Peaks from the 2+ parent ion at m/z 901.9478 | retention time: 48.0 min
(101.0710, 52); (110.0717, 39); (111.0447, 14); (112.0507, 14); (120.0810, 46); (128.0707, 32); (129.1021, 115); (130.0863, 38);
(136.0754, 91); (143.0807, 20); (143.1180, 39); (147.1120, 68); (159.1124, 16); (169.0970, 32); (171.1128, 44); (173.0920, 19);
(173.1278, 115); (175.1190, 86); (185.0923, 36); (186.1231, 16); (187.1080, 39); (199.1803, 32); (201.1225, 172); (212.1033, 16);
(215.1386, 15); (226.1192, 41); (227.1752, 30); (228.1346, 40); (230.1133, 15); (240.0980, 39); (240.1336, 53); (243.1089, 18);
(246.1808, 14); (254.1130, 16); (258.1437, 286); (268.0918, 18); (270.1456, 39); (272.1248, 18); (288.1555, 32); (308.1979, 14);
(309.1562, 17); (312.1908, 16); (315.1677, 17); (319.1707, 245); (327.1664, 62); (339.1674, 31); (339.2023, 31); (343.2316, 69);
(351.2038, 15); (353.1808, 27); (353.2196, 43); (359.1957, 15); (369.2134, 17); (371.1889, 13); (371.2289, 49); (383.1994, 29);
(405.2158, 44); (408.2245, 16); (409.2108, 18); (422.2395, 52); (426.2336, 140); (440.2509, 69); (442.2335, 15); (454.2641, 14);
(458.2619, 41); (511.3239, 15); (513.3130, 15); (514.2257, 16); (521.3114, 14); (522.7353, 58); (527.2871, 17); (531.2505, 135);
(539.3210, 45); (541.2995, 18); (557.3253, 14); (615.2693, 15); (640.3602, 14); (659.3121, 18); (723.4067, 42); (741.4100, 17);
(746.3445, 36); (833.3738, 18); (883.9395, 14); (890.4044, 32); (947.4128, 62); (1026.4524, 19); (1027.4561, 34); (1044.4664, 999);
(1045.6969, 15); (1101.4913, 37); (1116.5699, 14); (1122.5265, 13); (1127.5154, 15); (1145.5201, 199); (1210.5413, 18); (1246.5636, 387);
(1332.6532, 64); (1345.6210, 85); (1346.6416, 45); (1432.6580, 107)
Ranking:
1. SLGLSVTTPGGSSGAPDSGR (prob. 0.99)
Mods: none; Calculated mass: 1801.8806 Da; Precursor error: +0.2 ppm; Intensity explained: 68%; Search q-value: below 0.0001; Measured neutral mass: 1801.881 Da
Matched peaks:
internal LG-28: 143.1180
internal SV-28: 159.1124
internal AP: 169.0970
internal LG: 171.1128
a2: 173.1278
y1: 175.1190
internal SV: 187.1080
b2: 201.1225
internal PGG: 212.1033
internal GAP: 226.1192
b3-18: 240.1336
b3: 258.1437
internal SVT-18: 270.1456
internal SVT: 288.1555
y3: 319.1707
a4: 343.2316
b4-18: 353.2196
b4: 371.2289
b5-18: 440.2509
b5: 458.2619
y5-17: 514.2257
y12^2: 522.7353
y5: 531.2505
b6-18: 539.3210
b6: 557.3253
y14-17^2: 615.2693
b7-18: 640.3602
y7: 659.3121
b8-18: 741.4100
y8: 746.3445
y9: 833.3738
y10: 890.4044
y11: 947.4128
y12-18: 1026.4524
y12-17: 1027.4561
y12: 1044.4664
y13-18: 1127.5154
y13: 1145.5201
y14: 1246.5636
y15: 1345.6210
y16: 1432.6580

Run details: organism=Drosophila melanogaster. Digestion enzyme: trypsin. Acquisition details: instrument Q Exactive, fragmentation HCD.